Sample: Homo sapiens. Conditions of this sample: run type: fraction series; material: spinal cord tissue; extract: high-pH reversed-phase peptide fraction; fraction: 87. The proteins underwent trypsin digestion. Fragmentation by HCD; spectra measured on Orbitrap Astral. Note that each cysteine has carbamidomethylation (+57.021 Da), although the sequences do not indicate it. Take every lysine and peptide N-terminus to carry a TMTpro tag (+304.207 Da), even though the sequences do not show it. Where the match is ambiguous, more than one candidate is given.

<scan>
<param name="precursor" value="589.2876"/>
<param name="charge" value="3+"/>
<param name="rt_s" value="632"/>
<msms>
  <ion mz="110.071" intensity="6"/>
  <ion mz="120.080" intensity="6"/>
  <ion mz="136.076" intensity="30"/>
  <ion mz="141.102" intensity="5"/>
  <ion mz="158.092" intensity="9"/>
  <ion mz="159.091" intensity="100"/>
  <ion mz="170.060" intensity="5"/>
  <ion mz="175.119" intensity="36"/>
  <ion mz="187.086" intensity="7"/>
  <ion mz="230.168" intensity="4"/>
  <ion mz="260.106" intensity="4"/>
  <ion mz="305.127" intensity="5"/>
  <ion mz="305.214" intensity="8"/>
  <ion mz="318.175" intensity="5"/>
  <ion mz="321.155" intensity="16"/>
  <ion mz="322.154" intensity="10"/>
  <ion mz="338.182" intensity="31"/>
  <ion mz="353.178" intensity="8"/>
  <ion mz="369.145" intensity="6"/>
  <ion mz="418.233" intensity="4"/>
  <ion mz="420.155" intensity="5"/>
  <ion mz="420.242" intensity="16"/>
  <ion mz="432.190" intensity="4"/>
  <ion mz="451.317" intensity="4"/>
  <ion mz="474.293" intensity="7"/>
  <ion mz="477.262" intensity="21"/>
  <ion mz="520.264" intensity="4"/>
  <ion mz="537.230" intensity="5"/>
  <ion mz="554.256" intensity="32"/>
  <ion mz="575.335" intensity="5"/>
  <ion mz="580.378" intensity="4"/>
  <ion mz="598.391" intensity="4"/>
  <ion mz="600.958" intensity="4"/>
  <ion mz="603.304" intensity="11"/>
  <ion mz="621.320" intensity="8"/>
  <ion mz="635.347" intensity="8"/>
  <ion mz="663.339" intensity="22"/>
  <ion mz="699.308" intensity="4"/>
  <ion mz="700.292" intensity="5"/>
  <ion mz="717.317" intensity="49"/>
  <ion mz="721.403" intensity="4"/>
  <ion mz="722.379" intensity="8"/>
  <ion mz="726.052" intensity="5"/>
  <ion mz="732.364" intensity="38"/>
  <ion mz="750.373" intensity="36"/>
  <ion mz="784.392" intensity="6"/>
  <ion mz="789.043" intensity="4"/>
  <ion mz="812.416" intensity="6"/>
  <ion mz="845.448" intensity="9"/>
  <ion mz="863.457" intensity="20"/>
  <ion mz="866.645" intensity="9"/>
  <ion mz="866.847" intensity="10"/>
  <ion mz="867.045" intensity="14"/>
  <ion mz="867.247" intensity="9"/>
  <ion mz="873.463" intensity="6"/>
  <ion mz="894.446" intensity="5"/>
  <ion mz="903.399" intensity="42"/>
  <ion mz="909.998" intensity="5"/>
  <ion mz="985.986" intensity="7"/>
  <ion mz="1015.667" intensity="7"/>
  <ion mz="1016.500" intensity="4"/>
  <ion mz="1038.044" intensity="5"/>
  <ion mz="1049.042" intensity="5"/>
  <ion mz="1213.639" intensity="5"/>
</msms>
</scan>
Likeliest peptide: DGWSLWYSEYR
ID confidence: firm, 99%
Elemental formula: C77[13C]7H113N17[15N]2O23 | Cleavages seen: 9 of 10 | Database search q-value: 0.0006 | Taxon: Homo sapiens | Neutral mass: 1764.841 Da
Fragment assignments:
* 136.08 = immonium Y
* 158.09 = y1-NH3
* 159.09 = immonium W
* 175.12 = y1
* 305.21 = intact tag
* 321.16 = y2-NH3
* 338.18 = y2
* 420.24 = b1
* 477.26 = b2
* 537.23 = y4-NH3
* 554.26 = y4
* 635.35 = a3
* 663.34 = b3
* 699.31 = y5-H2O
* 700.29 = y5-NH3
* 717.32 = y5
* 722.38 = a4
* 732.36 = b4-H2O
* 750.37 = b4
* 845.45 = b5-H2O
* 863.46 = b5
* 903.40 = y6